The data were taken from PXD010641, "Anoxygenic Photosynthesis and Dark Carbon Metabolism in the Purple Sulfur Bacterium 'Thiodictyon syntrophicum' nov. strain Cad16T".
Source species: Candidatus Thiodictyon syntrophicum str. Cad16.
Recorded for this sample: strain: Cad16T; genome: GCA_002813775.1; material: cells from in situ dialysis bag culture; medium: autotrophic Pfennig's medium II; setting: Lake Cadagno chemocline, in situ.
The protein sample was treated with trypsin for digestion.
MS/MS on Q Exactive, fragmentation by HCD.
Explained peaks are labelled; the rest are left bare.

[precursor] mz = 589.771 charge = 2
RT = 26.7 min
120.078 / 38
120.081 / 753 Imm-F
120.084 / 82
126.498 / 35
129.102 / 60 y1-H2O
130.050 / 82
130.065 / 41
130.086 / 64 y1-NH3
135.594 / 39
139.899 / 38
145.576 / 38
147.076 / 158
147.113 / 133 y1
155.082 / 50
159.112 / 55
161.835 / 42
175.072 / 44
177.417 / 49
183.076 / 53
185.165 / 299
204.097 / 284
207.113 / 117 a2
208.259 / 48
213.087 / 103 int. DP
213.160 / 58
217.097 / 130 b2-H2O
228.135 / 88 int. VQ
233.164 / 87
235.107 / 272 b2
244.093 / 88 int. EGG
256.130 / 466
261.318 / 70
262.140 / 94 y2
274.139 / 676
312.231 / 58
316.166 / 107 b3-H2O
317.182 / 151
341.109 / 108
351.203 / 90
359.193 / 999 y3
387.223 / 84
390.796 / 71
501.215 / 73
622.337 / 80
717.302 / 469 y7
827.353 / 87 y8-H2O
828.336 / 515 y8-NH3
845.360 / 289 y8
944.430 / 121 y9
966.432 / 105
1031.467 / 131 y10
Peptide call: FSVQEGGDPDK - secure, 99%
Modifications: none
Backbone bonds with an ion: 7 of 10
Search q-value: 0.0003
Protein: Uncharacterized protein (THSYN_00190, A0A2K8U1T6)
Order not shown by the fragments: E5-D8